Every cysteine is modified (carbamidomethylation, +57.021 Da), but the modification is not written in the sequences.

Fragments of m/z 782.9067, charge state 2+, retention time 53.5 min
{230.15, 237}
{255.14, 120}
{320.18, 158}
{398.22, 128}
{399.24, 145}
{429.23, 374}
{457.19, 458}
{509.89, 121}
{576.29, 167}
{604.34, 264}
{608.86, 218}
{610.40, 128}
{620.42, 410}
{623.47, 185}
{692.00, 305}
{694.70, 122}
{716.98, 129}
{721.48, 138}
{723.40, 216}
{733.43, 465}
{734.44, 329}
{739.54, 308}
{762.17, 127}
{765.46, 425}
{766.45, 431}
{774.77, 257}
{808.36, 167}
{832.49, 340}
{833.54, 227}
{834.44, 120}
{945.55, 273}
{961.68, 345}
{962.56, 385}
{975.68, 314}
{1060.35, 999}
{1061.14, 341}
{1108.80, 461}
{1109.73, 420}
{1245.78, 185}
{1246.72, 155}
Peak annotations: 620.42 y5 | 961.68 y8 | 1108.80 y9 | 1245.78 y10 | 623.47 y10++ | 692.00 y11++ | 320.18 b3 | 457.19 b4 | 604.34 b5 | 945.55 b8 | 429.23 a4 | 576.29 a5 | 733.43 y6 or b6 | 832.49 y7 or b7 | 774.77 prec-NH3++ | 1246.72 y10 iso1
Likeliest peptide: [Gln->pyro-Glu]-QAHHFEVLFQVAR
How sure: very high
Modifications: cyclisation to pyroglutamate on the N-terminus
Molecular formula: C73H105N21O18
Calculated monoisotopic mass: 1563.7946 Da
Matched intensity: 43%
Backbone bonds with an ion: 5 of 12
From protein: Arginine--tRNA ligase (argS, A0A9X5LTM4)
Position in protein: 357-369
Organism: Cutibacterium granulosum
Observed mass: 1563.799 Da

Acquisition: Species of origin: Cutibacterium granulosum DSM 20700. The protease used was trypsin. Fragmentation by CID; spectra measured on Orbitrap Fusion Lumos. Low-resolution MS/MS; allow 0.5 m/z on fragment masses.